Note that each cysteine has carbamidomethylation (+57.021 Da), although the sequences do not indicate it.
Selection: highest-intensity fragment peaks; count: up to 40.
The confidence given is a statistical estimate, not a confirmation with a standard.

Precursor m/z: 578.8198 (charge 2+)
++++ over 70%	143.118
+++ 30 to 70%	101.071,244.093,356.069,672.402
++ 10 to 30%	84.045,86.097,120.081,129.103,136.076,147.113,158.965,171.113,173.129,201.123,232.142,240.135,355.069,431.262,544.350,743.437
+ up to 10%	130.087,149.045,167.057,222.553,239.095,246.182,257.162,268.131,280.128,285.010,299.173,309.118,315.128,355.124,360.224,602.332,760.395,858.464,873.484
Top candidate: GIQDAGAIANVK
ID confidence: near certain, 99%
Next best: none in contention
Mods: none
Elemental formula: C49H85N15O17
Calculated monoisotopic mass: 1155.6248 Da
Mass error: +0.2 ppm
Matched intensity: 60%
Order taken from the database: G1-I2, G6-A7
Ion assignments: Q-NH3 immonium 84.045; L/I immonium 86.097; Q immonium 101.071; y1-H2O 129.103; y1-NH3 130.087; a2 143.118; y1 147.113; b2 171.113; internal-QD 244.093; y2 246.182; b3 299.173; internal-QDA 315.128; y3 360.224; y4 431.262; y5 544.350; y7 672.402; y8 743.437; y9 858.464

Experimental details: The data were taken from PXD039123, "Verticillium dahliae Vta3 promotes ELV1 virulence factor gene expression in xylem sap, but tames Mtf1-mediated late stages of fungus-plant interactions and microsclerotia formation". Organism: Verticillium dahliae JR2. Experimental condition: strain: JR2; material: mycelium; medium: potato dextrose medium; time: 5 days growth; extract: GFP-Trap pull-down eluate. Protein cleavage by trypsin. Which instrument? Q Exactive HF. Fragment m/z values are singly charged equivalents where a charge could be assigned, and as recorded otherwise.